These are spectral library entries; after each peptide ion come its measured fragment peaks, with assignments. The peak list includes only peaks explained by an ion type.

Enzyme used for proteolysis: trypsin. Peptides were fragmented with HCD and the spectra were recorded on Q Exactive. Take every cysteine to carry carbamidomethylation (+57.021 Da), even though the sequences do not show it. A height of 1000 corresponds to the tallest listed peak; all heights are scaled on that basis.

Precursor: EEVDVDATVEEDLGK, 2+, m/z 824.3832
186.12 <51> "y2-H2O"
187.11 <130> "y2-NH3"
204.13 <135> "y2"
215.10 <357> "internal-VD"
231.10 <286> "a2"
241.08 <262> "b2-H2O"
259.09 <731> "b2"
317.22 <147> "y3"
330.13 <71> "internal-DVD"
340.15 <235> "b3-H2O"
358.16 <121> "b3"
429.20 <50> "internal-VDVD"
432.25 <162> "y4"
455.18 <458> "b4-H2O"
473.19 <283> "b4"
554.25 <95> "b5-H2O"
561.29 <157> "y5"
572.26 <56> "b5"
672.32 <48> "y6-H2O"
690.33 <290> "y6"
789.40 <253> "y7"
841.35 <44> "b8-H2O"
890.45 <366> "y8"
961.48 <358> "y9"
1058.51 <74> "y10-H2O"
1076.51 <1000> "y10"
1175.58 <265> "y11"
1290.61 <487> "y12"
1389.68 <196> "y13"
Confidence: very high